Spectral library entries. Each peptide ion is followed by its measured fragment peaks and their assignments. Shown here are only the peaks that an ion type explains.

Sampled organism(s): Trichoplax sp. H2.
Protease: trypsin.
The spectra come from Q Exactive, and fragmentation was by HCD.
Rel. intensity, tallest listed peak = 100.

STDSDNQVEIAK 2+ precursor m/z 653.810
```text
218.149=100% y(2)
129.102=98% y(1)-H2O
161.092=87% a(2)
147.113=84% y(1)
189.087=45% b(2)
171.077=31% b(2)-H2O
559.340=27% y(5)
331.234=27% y(3)
460.277=21% y(4)
```
Probability: 99%

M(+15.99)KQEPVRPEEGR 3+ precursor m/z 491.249
```text
598.805=100% y(10)++
470.253=85% y(8)++
534.776=42% y(9)++
469.916=42% parent-CH4SO+++
590.293=31% y(10)-NH3++
232.141=29% y(2)
212.139=29% b(2)-CH4SO
662.853=16% y(11)++
587.280=14% y(5)
276.138=14% b(2)
589.802=13% y(10)-H2O++
525.773=10% y(9)-H2O++
361.184=7% y(3)
442.237=6% y(11)+++
485.576=6% parent-NH3+++
175.119=5% y(1)
461.739=5% y(8)-NH3++
340.198=5% b(3)-CH4SO
404.198=4% b(3)
485.247=3% parent-H2O+++
```
Probability: 99%

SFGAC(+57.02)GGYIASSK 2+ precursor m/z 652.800
```text
207.112=100% a(2)
136.076=59% immonium Y
129.102=39% y(1)-H2O
292.129=36% b(3)
942.427=18% y(9)
133.043=16% immonium C(cam)
120.081=14% immonium F
392.212=13% y(4)
1070.491=12% y(11)
235.106=12% b(2)
147.113=11% y(1)
321.176=11% y(3)
782.404=10% y(8)
130.086=10% y(1)-NH3
129.066=9% internal-GA
```
Probability: 99%

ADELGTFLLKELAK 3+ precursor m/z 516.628
```text
86.097=100% immonium L/I
187.071=65% b(2)
159.076=65% a(2)
120.081=44% immonium F
129.102=40% y(1)-H2O
84.081=40% immonium K-NH3
102.055=22% immonium E
130.086=19% y(1)-NH3
84.045=15% immonium E-H2O
481.308=14% y(8)++
147.112=13% y(1)
316.116=13% b(3)
814.526=12% y(7)
701.458=12% y(6)
560.342=11% y(10)++
608.374=10% y(11)-NH3++
```
Probability: 99%